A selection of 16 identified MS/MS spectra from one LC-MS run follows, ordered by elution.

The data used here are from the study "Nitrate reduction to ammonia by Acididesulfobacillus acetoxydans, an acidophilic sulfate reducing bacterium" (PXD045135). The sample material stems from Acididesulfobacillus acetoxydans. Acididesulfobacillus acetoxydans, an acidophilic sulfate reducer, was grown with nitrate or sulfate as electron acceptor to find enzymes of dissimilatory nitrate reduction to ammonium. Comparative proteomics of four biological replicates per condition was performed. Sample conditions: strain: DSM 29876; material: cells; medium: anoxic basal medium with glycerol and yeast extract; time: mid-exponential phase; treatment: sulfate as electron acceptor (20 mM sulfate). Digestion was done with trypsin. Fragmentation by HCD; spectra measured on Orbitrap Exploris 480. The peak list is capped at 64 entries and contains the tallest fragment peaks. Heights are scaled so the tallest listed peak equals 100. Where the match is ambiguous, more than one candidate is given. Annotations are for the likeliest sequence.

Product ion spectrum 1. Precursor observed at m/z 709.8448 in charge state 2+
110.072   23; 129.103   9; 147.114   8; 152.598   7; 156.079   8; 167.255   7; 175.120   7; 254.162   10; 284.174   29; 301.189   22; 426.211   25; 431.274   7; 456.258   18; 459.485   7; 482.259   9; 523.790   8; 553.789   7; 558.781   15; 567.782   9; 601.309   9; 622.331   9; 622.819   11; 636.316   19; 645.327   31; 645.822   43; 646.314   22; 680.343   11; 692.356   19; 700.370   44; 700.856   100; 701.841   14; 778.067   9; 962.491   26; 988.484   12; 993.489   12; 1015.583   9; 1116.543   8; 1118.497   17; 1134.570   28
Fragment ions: y1 147.11, y3 301.19, y10 993.49, b2 254.16, b4 426.21, b11 1118.50, y1-H2O 129.10, y7-H2O 680.34, b6-H2O 646.31, imm(H) 110.07
Rank 1: PRGDHTGPNGEGPK
Match confidence: 0.90

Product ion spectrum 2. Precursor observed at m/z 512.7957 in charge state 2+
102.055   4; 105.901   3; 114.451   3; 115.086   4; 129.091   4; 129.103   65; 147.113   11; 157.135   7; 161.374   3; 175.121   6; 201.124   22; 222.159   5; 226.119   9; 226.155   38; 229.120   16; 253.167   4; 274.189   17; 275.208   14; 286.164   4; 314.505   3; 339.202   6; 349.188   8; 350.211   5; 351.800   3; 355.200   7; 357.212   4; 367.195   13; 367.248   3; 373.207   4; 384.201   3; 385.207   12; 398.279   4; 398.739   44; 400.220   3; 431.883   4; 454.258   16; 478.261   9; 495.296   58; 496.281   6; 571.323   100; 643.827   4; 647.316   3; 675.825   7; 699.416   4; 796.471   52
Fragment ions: y1 175.12, y2 274.19, y5 571.32, y5(2+) 286.16, y6 699.42, y6(2+) 350.21, y7 796.47, y7(2+) 398.74, b2 229.12, b7-H2O(2+) 367.20, a2 201.12, internal PK 226.16, internal EPK 355.20, imm(E) 102.06
Rank 1: VEPKPAEVR
Match confidence: 0.99

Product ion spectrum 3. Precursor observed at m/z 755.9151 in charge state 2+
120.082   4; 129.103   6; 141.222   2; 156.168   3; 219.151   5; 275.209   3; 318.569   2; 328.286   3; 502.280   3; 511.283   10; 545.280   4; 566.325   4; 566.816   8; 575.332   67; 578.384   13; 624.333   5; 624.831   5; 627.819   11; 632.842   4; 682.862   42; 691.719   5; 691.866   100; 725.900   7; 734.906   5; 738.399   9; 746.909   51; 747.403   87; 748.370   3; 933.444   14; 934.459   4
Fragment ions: y2 275.21, y4 578.38, y10(2+) 575.33, y11(2+) 632.84, b9 933.44, b10(2+) 545.28, b12(2+) 682.86, y1-H2O 129.10, y10-H2O(2+) 566.33, y10-NH3(2+) 566.82, y11-NH3(2+) 624.33, a2 219.15, precursor-H2O(2+) 746.91, precursor-NH3(2+) 747.40, imm(F) 120.08, y11-NH3(2+) iso1 624.83
Rank 1: FVDSGGRVDRFKK
Match confidence: 0.99

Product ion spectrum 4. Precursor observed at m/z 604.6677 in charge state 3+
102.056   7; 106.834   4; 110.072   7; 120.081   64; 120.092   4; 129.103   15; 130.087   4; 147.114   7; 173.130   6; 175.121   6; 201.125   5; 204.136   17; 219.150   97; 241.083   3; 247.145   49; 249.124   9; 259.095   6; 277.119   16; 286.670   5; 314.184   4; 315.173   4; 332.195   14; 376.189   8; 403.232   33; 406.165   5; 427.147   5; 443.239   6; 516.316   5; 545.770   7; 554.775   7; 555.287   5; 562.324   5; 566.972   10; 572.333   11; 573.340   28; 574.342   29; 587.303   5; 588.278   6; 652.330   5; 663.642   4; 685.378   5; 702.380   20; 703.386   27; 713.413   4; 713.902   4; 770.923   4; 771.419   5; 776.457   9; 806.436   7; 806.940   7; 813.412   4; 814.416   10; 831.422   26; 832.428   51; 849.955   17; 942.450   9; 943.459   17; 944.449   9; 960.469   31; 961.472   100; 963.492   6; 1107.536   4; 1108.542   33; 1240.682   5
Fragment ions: y1 147.11, y5 562.32, y7 776.46, y11 1240.68, y13(2+) 713.41, y14(2+) 770.92, y15(2+) 806.44, y16(2+) 849.96, y16(3+) 566.97, b2 201.13, y1-H2O 129.10, y1-NH3 130.09, b6-NH3 555.29, a2 173.13, y14(2+) iso1 771.42, y15(2+) iso1 806.94
Rank 1: ISADGKTYTVTLKDTAK
Match confidence: 0.90
Likely also present: VFEEEGIAQGK, charge 2, m/z 603.81; its peaks: y2 204.14, b2 247.15, y3 332.20, b3 376.19, y4 403.23, y5 516.32, y6 573.34, y7 702.38, y8 831.42, y9 960.47, y10 1107.54

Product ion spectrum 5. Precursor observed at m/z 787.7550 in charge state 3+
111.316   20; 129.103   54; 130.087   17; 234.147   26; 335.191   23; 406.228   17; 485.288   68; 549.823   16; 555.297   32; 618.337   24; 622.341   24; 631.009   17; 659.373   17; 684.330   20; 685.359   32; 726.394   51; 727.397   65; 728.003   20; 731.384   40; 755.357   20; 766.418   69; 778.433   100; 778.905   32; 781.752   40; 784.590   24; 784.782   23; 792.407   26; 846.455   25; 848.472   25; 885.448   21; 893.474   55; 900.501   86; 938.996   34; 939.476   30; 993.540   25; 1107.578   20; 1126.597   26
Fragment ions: y4 485.29, y5 622.34, y7 778.43, y8 893.47, y11(2+) 618.34, y13(2+) 731.38, b8 900.50, b10 1126.60, b12(2+) 685.36, b14(2+) 792.41, b17(2+) 939.00, y14-H2O(2+) 778.91, y20-H2O(2+) 1107.58, b10-NH3(2+) 555.30, b13-NH3(2+) 726.39, precursor-CH4SO(3+) 766.42, precursor-H2O(3+) 781.75
Rank 1: ERIM[Oxidation]AAVLPEKDVDGVHPVNR
Match confidence: 0.90

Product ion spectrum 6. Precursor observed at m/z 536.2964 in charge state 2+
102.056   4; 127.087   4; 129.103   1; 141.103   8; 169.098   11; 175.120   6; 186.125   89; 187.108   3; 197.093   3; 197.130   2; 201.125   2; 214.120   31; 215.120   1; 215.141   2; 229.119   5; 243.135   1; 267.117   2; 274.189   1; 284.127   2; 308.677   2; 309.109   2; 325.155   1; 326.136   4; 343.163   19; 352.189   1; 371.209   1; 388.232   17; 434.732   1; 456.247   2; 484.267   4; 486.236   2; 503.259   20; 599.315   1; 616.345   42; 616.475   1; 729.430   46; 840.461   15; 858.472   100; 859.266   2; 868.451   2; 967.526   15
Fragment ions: y1 175.12, y2 274.19, y3 388.23, y4 503.26, y5 616.35, y5(2+) 308.68, y6 729.43, y7 858.47, b2 214.12, b3 343.16, b4 456.25, y3-NH3 371.21, y4-NH3 486.24, y5-NH3 599.32, y7-H2O 840.46, b2-NH3 197.09, b3-H2O 325.16, b3-NH3 326.14, a2 186.13, internal VE-CO 201.13, internal EI-CO 215.14, internal VE 229.12, internal EI 243.14, imm(E) 102.06
Rank 1: NVEIIDNVR
Match confidence: 0.99

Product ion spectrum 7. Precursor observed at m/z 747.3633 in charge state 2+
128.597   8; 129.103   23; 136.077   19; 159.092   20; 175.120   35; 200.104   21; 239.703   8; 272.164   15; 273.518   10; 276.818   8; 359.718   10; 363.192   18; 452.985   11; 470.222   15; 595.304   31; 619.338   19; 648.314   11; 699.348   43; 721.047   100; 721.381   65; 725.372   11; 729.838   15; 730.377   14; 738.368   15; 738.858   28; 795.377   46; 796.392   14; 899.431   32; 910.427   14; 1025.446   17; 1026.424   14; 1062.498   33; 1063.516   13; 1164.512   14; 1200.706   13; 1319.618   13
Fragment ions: y1 175.12, y4 595.30, y6 795.38, y7 910.43, y8 1025.45, b2 200.10, b6 699.35, b8 899.43, b9 1062.50, b11 1319.62, y9-NH3 1164.51, precursor-H2O(2+) 738.37, precursor-NH3(2+) 738.86, imm(Y) 136.08, imm(W) 159.09
Rank 1: AQLRDDAEYWAR
Match confidence: 0.99

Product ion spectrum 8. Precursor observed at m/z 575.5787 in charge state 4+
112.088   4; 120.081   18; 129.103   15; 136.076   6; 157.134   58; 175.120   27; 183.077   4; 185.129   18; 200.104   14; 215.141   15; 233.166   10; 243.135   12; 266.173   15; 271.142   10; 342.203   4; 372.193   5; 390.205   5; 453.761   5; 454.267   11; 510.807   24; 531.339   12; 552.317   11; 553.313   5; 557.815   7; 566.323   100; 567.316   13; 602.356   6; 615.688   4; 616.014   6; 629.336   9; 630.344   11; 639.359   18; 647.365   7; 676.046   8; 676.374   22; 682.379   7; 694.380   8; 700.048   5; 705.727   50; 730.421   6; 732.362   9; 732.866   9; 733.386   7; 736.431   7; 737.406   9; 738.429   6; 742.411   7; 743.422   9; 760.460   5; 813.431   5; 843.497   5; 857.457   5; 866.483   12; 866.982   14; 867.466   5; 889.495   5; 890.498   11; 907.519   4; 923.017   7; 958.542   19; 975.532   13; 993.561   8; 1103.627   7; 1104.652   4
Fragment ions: y1 175.12, y5 602.36, y6 730.42, y7 843.50, y9 1103.63, y9(2+) 552.32, y14(2+) 866.48, y15(2+) 923.02, y15(3+) 615.69, y16(2+) 958.54, y16(3+) 639.36, y18(3+) 705.73, y19(3+) 743.42, y19(4+) 557.82, b2 185.13, b12(2+) 647.37, y14-H2O(2+) 857.46, a2 157.13, internal AQA 271.14, imm(R-NH3) 112.09, imm(Y) 136.08, y14(2+) iso1 866.98
Rank 1: AIAQAIEQKDKPYLQDLAKR
Match confidence: 0.99

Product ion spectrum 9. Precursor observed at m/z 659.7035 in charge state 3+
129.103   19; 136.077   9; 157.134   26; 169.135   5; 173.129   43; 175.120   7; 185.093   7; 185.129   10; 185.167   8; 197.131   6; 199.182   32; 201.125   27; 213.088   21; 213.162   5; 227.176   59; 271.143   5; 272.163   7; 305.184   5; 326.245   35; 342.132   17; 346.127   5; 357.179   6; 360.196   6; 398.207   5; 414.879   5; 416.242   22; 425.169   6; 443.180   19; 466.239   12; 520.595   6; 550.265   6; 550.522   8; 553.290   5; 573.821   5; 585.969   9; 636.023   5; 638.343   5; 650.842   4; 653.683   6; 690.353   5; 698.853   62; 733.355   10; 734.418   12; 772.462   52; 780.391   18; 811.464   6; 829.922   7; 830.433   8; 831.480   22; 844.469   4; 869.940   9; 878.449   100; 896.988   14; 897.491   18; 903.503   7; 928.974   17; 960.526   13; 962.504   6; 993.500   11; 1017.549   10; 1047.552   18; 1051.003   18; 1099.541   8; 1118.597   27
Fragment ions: y6 734.42, y7 831.48, y7(2+) 416.24, y8 960.53, y9 1017.55, y16(2+) 896.99, y17(3+) 636.02, b2 185.13, b4 357.18, b11(2+) 573.82, y2-H2O 201.13, y11-NH3(2+) 638.34, a2 157.13, imm(Y) 136.08, y16(2+) iso1 897.49
Rank 1: ALGDIKSFKGEPPVRYLS
Match confidence: 0.90

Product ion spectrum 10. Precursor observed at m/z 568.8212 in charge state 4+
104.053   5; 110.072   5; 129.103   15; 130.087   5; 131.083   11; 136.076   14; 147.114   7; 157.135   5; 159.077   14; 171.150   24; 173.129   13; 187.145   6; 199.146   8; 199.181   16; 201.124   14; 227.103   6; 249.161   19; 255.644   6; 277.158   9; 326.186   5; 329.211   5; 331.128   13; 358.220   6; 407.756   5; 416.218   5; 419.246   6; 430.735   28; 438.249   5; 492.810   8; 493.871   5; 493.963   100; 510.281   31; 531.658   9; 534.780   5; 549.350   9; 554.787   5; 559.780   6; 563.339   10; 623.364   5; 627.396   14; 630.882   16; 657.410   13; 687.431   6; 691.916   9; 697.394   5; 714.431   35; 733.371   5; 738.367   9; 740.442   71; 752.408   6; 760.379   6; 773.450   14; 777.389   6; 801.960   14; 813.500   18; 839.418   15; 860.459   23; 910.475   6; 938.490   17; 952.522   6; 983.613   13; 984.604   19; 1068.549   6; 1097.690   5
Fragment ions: y4 510.28, y4(2+) 255.64, y5 623.36, y6 752.41, y8 910.48, y10 1068.55, y10(2+) 534.78, b2 199.15, b7 714.43, a2 171.15, imm(H) 110.07, imm(Y) 136.08
Rank 1: VVPAIHPYLTLGTGTEIPHTR
Match confidence: 0.90

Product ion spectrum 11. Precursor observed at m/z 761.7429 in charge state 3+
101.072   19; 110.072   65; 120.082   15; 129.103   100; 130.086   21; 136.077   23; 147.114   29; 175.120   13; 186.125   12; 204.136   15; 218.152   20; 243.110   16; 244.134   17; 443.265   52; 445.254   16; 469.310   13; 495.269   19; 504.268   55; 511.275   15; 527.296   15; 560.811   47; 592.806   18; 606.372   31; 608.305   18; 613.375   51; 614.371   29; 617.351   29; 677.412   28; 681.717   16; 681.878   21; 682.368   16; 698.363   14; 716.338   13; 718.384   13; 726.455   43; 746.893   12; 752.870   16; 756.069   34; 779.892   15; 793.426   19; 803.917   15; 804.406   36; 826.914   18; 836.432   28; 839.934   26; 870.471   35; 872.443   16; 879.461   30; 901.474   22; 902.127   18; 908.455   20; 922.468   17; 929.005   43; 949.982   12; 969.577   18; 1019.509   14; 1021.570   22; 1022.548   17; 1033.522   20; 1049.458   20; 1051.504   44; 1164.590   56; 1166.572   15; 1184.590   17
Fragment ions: y1 147.11, y2 218.15, y5 443.27, y7 613.38, y8 726.46, y10 969.58, y15(2+) 803.92, b2 186.13, b5 469.31, b6 606.37, b7 677.41, b9(2+) 445.25, b20(2+) 1033.52, y1-H2O 129.10, y1-NH3 130.09, b11-NH3 1166.57, b15-H2O(2+) 826.91, precursor-NH3(3+) 756.07, imm(H) 110.07, imm(Y) 136.08
Rank 1: KGGLLHAPDMYMDKIAVGPAAK
Match confidence: 0.99
Likely also present: GGQGKVEITHILEEGKGEFAGK, charge 3, m/z 762.07; its peaks: y2 204.14, b3 243.11, b6 527.30, y6 608.31, y8 793.43, b9 870.47, y9 922.47, y11 1164.59

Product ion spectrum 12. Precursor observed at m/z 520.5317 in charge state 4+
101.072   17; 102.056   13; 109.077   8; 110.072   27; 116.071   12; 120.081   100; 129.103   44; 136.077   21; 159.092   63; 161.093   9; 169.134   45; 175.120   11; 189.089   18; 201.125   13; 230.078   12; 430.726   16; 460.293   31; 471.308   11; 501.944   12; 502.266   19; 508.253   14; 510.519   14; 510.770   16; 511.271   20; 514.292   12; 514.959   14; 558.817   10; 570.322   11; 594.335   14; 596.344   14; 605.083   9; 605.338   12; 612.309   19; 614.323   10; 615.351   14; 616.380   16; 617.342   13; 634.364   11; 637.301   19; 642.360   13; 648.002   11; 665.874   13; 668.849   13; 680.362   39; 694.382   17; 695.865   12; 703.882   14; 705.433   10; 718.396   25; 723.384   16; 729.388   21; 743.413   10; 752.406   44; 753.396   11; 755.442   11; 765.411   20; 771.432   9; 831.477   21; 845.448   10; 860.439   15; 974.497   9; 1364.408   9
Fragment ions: y6 617.34, y7 718.40, y8 831.48, y11(2+) 612.31, y12(2+) 668.85, b5 596.34, b6 743.41, y1-H2O 129.10, b12-NH3(2+) 723.38, imm(Q) 101.07, imm(E) 102.06, imm(F) 120.08, imm(Y) 136.08
Rank 1: KLPQEFIDNYLTEGGARK
Match confidence: 0.90

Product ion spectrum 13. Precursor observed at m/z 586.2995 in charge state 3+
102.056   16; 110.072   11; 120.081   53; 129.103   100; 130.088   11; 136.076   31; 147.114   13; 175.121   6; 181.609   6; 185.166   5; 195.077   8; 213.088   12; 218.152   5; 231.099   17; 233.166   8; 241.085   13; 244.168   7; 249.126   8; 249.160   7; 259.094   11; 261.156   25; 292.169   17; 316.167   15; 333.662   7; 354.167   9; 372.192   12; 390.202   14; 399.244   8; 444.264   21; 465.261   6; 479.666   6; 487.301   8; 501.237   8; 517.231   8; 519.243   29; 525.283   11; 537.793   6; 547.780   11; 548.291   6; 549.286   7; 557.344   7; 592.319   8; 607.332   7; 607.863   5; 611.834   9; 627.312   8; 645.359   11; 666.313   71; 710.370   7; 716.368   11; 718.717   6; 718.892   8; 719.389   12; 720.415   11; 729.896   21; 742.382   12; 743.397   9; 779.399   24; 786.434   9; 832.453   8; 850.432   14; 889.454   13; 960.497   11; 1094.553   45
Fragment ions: y1 147.11, y2 261.16, y3 390.20, y4 519.24, y5 666.31, y5(2+) 333.66, y6 779.40, y7 850.43, y9 1094.55, y9(2+) 547.78, y10(2+) 611.83, b2 259.09, y1-H2O 129.10, y1-NH3 130.09, y3-H2O 372.19, y4-H2O 501.24, b2-H2O 241.09, b3-H2O 354.17, b4-H2O 517.23, b6-H2O 742.38, b7-H2O 889.45, b8-H2O 960.50, a1 102.06, a2 231.10, internal YK 292.17, internal PFA 316.17, internal KPFA 444.26, imm(F) 120.08, imm(Y) 136.08
Rank 1: EEIYKPFALFEENK
Match confidence: 0.99

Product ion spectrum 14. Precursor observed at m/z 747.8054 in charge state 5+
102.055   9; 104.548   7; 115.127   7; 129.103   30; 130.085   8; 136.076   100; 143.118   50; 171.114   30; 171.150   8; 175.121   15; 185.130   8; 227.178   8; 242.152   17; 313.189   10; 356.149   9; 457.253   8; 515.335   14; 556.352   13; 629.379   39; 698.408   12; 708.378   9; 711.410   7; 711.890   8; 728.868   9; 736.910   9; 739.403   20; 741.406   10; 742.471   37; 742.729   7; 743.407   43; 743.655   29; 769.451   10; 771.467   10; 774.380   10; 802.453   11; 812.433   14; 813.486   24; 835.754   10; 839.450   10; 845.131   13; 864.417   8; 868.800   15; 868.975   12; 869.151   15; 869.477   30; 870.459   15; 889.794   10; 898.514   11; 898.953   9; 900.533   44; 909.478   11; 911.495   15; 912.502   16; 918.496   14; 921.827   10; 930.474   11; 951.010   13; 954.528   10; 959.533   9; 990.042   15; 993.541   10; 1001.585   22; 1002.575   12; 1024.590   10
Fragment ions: y1 175.12, y4 515.34, y5 629.38, y6 742.47, y8 900.53, y9 1001.59, b2 171.11, b3 242.15, b4 313.19, b9 812.43, b10 911.50, b11 1024.59, b17(2+) 868.98, a2 143.12, internal AL 185.13, internal IL 227.18, imm(E) 102.06, imm(Y) 136.08, b10 iso1 912.50
Rank 1: AVAAQGADKVILVENEQLKNYSTGAYTSALNQVIR
Match confidence: 0.90

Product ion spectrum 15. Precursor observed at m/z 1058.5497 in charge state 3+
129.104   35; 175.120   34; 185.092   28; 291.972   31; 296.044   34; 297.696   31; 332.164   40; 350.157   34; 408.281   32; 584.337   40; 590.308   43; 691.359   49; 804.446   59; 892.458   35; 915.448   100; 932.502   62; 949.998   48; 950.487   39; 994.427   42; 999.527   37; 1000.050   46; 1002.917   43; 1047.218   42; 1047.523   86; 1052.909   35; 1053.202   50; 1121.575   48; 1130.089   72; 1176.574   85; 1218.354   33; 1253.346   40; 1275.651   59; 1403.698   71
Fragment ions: y1 175.12, y5 590.31, y6 691.36, y7 804.45, y8 932.50, y9 1047.52, y10 1176.57, y11 1275.65, y12 1403.70, y20(2+) 1130.09, b6 584.34, b9 915.45, b18(2+) 950.00, b19(2+) 999.53, b21(2+) 1121.58, internal PS 185.09
Rank 1: GKVGEISEDPSTKDLTLQVEDQLTGNIMR
Match confidence: 0.90

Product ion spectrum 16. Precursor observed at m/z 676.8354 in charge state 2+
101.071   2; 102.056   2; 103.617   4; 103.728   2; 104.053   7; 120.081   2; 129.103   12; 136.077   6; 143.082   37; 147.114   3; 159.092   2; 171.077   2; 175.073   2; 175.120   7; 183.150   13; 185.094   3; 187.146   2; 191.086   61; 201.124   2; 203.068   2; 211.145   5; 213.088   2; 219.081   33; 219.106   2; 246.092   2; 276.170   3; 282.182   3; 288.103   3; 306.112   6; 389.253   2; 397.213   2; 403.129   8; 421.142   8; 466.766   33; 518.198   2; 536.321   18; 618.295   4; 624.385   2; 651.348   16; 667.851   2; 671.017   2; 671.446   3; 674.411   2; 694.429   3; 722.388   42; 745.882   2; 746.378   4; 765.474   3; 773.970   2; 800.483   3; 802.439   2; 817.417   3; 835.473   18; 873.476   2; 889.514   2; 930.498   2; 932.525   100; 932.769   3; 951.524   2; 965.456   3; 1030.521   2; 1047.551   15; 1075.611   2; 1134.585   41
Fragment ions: y1 175.12, y2 276.17, y3 389.25, y4 536.32, y5 651.35, y6 722.39, y7 835.47, y8 932.53, y8(2+) 466.77, y9 1047.55, y10 1134.59, b2 219.08, b3 306.11, b4 421.14, b5 518.20, y9-NH3 1030.52, b3-H2O 288.10, b4-H2O 403.13, a2 191.09, internal SD-CO 175.07, internal PI-CO 183.15, internal DP-CO 185.09, internal SD 203.07, internal PI 211.15, internal DP 213.09, internal PIA 282.18, internal DPIA 397.21, imm(M) 104.05, imm(F) 120.08
Rank 1: SMSDPIADFLTR
Match confidence: 0.99